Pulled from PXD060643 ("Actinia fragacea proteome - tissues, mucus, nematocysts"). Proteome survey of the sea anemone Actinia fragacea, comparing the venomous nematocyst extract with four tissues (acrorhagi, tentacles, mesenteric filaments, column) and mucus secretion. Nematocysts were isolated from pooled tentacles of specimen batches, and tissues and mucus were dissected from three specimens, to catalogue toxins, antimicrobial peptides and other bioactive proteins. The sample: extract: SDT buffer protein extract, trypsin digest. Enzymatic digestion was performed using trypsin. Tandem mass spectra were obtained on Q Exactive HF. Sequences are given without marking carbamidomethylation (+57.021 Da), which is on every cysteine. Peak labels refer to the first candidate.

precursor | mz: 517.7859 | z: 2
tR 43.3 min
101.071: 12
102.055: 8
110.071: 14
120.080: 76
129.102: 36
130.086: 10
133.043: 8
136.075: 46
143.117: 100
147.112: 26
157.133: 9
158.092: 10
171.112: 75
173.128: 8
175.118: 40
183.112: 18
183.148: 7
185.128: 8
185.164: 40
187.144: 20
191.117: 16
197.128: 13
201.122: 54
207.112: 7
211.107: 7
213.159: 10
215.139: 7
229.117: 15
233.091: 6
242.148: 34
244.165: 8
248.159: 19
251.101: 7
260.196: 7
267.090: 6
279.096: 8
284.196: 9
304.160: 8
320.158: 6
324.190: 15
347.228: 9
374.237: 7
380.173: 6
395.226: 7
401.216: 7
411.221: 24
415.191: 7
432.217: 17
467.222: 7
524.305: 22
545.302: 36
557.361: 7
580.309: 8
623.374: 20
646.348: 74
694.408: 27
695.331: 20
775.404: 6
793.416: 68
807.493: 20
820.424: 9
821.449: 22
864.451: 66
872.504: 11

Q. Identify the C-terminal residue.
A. Residue: arginine (R).

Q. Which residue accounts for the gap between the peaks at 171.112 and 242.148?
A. The gap amounts to 71.036; the matching residue is alanine (A) at residue mass 71.037.

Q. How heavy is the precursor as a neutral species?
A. 1033.557 Da [(m/z − 1.00728) × 2].

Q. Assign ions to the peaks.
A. 175.118 (y1 +R); 304.160 (y2 +E); 432.217 (y3 +Q); 545.302 (y4 +L); 646.348 (y5 +T); 793.416 (y6 +F); 864.451 (y7 +A); 171.112 (b2 +GL); 242.148 (b3 +A); 158.092 (y1-17); 415.191 (y3-17); 775.404 (y6-18); 143.117 (a2); 157.133 (int(LA-28)); 185.128 (int(LA)); 187.144 (int(TL-28)); 197.128 (int(TL-18)); 215.139 (int(TL)); 320.158 (int(AFT)); 101.071 (imm. Q); 102.055 (imm. E); 120.080 (imm. F)

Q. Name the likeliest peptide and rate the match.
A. GLAFTLQER
Posterior probability: 99%
Probable second peptide in the scan: EVLAVIYTK [z=2] - 147.112 (y1); 229.117 (b2); 248.159 (y2); 411.221 (y3); 524.305 (y4); 623.374 (y5); 694.408 (y6); 807.493 (y7)